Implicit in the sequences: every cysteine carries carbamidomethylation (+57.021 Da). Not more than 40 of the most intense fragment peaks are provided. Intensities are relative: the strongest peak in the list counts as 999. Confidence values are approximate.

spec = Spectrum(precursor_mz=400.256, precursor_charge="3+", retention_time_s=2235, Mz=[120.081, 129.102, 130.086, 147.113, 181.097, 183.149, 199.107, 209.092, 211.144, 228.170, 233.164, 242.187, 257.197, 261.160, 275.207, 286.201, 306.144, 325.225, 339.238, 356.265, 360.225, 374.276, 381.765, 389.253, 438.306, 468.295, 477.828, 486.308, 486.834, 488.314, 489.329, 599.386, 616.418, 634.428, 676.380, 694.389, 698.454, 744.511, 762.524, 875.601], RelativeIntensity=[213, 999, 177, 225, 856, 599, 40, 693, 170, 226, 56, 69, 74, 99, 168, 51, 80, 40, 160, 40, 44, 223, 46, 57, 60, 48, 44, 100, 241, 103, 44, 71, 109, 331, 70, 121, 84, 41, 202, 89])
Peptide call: EPPLKFIVKK
How sure: 0.99
Bond coverage: 7 of 9; From protein: DNA repair protein complementing XP-A cells (XPA, P23025); Taxon: Homo sapiens; Precursor neutral mass: 1197.746 Da
Matched peaks:
- 129.102: y1-18
- 209.092: b2-18
- 183.149: internal PL-28
- 634.428: y5
- 486.834: y8^2
- 228.170: internal VK
- 147.113: y1
- 374.276: y3
- 120.081: immonium F
- 762.524: y6
- 130.086: y1-17
- 211.144: internal PL
- 275.207: y2
- 339.238: internal PLK
- 694.389: b6-18
- 486.308: internal PLKF
- 261.160: internal FI
- 875.601: y7
- 306.144: b3-18
- 257.197: y2-18
- 599.386: internal PLKFI
- 242.187: internal LK
- 438.306: y7^2
- 389.253: internal LKF
- 233.164: internal FI-28
- 381.765: y6^2
- 360.225: internal FIV
- 356.265: y3-18
- 199.107: a2

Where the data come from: The sample was sourced from Homo sapiens. Peptides were generated by digestion with trypsin. The data were collected using HCD fragmentation.